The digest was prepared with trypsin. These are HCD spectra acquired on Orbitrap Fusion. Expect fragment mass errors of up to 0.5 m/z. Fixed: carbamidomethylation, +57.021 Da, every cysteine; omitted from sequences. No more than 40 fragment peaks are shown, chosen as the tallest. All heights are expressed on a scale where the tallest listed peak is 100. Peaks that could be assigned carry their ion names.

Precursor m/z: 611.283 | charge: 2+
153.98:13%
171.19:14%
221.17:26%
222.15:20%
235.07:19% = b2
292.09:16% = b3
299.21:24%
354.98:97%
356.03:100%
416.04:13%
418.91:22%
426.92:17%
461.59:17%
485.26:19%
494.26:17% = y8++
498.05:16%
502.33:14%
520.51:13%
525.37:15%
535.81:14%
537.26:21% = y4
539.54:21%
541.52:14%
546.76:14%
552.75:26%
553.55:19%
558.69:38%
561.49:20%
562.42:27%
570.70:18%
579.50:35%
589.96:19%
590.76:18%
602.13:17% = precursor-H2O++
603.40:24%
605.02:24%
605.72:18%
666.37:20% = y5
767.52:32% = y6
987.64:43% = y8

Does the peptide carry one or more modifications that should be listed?
Yes. To be listed: oxidation on M2.

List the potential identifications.
SM(+15.99)GYTEAYRK - near certain